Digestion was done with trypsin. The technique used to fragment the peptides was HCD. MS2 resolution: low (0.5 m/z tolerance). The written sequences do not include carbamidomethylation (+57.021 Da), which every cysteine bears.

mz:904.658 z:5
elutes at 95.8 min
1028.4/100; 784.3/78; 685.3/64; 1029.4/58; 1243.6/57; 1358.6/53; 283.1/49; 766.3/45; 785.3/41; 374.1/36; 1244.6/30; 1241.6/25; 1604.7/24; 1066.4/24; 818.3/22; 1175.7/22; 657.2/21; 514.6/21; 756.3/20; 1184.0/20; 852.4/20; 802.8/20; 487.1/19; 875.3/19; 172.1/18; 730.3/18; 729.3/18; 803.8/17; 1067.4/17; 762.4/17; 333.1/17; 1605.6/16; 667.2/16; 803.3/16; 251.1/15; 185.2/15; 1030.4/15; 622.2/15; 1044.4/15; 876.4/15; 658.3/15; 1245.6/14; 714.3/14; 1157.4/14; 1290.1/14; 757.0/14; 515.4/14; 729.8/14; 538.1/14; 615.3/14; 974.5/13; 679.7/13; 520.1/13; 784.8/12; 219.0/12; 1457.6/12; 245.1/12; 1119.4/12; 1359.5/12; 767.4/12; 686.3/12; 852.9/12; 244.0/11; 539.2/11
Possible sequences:
1. LHTDAFVPGQPFELQFLVLENEYQVFVN[Deamidated]SKPICQFAHR	0.85
2. none of these	0.15
Calculated monoisotopic mass: 4518.2471 Da
Intensity explained: 59%
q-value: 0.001
Order not fixed by the main ion series: L1-H2, T3-A5, P8-Q10, P11-L17, V18-L19, E20-Q24, S29-K30, P31-I32, Q34-R38
Peak assignments: {"b2": 251.1, "b5-H2O": 520.1, "b5": 538.1, "y10^2": 622.2, "a6": 657.2, "y5": 658.3, "b6-H2O": 667.2, "b6": 685.3, "b6 M+1": 686.3, "y12^2": 729.3, "a7": 756.3, "b7-H2O": 766.3, "b7-H2O M+1": 767.4, "b7": 784.3, "y13^2": 802.8, "y6": 818.3, "y14^2": 852.4, "y8": 1028.4, "y8 M+1": 1029.4, "b10": 1066.4, "b10 M+1": 1067.4, "y19^2": 1184.0, "y10": 1243.6, "y10 M+1": 1244.6, "y21^2": 1290.1, "y11": 1358.6, "y11 M+1": 1359.5, "y12": 1457.6, "y13": 1604.7, "y13 M+1": 1605.6}